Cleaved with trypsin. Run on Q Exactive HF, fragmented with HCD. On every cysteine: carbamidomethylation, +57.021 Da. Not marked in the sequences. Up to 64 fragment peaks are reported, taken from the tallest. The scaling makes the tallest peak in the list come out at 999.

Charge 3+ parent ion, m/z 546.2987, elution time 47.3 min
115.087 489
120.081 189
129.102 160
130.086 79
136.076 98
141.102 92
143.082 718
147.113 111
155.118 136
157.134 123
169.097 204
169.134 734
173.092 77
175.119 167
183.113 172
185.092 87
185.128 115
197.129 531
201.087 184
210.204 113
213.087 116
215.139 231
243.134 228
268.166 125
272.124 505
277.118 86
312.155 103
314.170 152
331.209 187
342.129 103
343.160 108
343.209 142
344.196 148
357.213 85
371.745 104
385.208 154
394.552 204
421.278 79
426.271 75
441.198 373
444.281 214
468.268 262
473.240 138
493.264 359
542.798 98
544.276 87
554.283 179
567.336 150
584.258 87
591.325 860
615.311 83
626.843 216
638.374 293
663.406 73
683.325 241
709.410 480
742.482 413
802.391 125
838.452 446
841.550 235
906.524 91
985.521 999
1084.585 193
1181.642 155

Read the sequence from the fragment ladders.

Charge 3+ and m/z 546.2987 put the neutral mass of the precursor at 1635.874 Da.

y-ion series, C-terminus onward, starting at 19.018 (water plus a proton):
y1 175.119: +156.101 = R
y? 331.209: +156.090 = perhaps R, or G + V (order unknown)
y? 468.268: +137.059 = H
y? 567.336: +99.068 = V
y? 638.374: +71.038 = A
y? 709.410: +71.036 = A
y? 838.452: +129.042 = E
y? 985.521: +147.069 = F
y? 1084.585: +99.064 = V
y? 1181.642: +97.057 = P
How far from the last y ion to MH+? 455.24 = a gap, not read here

From a start of one proton (1.007), the b ions read from the N-terminal end:
b2 143.082: +142.075 = a gap consistent with A + A
b3 272.124: +129.042 = E
b4 385.208: +113.084 = L/I

The complement of y 1181.642 lies 71.04 from b 385.208: A

Reading, N- to C-terminus: <gap 142.075>ELAPVFEAAVH<gap 156.090>R (unresolved stretches are given as masses). Each L may be isoleucine.

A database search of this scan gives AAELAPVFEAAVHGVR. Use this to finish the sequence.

142.075 Da is AA, whose residues add up to 142.074.
156.090 Da is GV, whose residues add up to 156.090.
Whole peptide: calculated 1635.873 Da, measured 1635.874.

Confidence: very strong, 99%
What each peak is:
175.119	y1
331.209	y3
468.268	y4
567.336	y5
638.374	y6
709.410	y7
838.452	y8
985.521	y9
493.264	y9++
1084.585	y10
542.798	y10++
1181.642	y11
591.325	y11++
626.843	y12++
143.082	b2
272.124	b3
385.208	b4
115.087	a2
357.213	a4
141.102	AP-CO internal
157.134	LA-CO internal
169.097	AP internal
169.134	PV-CO internal
173.092	AE-CO internal
185.128	LA internal
197.129	PV internal
201.087	AE internal
215.139	EL-CO internal
243.134	EL internal
268.166	APV internal
277.118	FE internal
314.170	AEL internal
344.196	PVF internal
473.240	PVFE internal
544.276	PVFEA internal
615.311	PVFEAA internal
120.081	immonium F